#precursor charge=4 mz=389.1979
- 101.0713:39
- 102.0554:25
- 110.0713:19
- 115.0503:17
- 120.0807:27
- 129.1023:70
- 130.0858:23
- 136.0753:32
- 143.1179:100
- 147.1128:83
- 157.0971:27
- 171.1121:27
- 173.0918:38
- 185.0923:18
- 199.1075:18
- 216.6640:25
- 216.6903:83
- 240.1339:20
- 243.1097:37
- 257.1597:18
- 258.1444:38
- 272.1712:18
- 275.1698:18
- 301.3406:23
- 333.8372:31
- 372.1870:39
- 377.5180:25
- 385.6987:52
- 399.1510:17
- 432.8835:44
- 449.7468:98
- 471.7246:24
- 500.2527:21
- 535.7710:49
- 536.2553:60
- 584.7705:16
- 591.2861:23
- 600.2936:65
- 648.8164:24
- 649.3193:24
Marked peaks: y1 = 147.1128; y6++ = 449.7468; y8++ = 535.7710; y9++ = 600.2936; y10++ = 648.8164; y10+++ = 432.8835; b2 = 171.1121; b3 = 258.1444; y1-H2O = 129.1023; y1-NH3 = 130.0858; y9-H2O++ = 591.2861; b3-H2O = 240.1339; a2 = 143.1179; internal SP-CO = 157.0971; internal SP = 185.0923; internal PEGD = 399.1510; E immonium = 102.0554; F immonium = 120.0807; Y immonium = 136.0753; y10++ 13C = 649.3193
Leading candidate: AVSPEGDERFYRK (prob. 0.99)
Monoisotopic mass: 1552.7634 Da
Explained intensity: 57%
Bond coverage: 6 of 12
From protein: Rho GTPase-activating protein 32 (Arhgap32, Q811P8)
Location: 1821-1833
Observed mass: 1552.762 Da

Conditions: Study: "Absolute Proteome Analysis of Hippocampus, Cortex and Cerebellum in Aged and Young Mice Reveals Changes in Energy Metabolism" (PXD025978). Origin (species): Mus musculus. Label-free total protein approach proteomics comparing young (1 month) and aged (22 month) mouse brains. Hippocampus, frontal cortex and cerebellum from five animals per age group were analysed to assess age-related changes in energy metabolism and neurotransmission proteins. Proteins were subjected to digestion with trypsin. The fragmentation method was HCD, and the measurements were made on Q Exactive HF.